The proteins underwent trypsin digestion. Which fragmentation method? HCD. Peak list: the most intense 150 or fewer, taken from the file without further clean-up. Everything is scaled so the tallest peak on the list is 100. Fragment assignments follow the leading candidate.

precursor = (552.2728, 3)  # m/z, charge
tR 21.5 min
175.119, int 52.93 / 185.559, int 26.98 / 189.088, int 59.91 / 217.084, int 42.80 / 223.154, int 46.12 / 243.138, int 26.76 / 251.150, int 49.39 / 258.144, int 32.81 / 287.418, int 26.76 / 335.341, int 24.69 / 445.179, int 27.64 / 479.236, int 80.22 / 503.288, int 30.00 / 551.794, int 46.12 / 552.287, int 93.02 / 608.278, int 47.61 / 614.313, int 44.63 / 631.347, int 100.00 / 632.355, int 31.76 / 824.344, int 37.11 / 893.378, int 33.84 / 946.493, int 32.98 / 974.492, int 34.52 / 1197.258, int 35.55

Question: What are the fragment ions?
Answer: 503.288 (y4), 631.347 (y5), 946.493 (y8), 251.150 (b2), 479.236 (b4), 608.278 (b5), 824.344 (b7), 243.138 (y4-H2O 2+), 614.313 (y5-NH3), 893.378 (b8-H2O), 223.154 (a2), 189.088 (internal TD-CO), 217.084 (internal TD), 632.355 (y5 iso1)

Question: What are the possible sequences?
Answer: HINNETDSIQENLK
ID confidence: 99%

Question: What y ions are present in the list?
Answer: y4, y5 and y8.

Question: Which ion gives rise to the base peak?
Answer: The peak at m/z 631.347 is the ion y5, which here means the last 5 residues (QENLK), charge 1+.

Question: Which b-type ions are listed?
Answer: b2, b4, b5 and b7.

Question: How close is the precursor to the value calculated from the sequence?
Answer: Expected m/z 552.2726; deviation +0.4 ppm.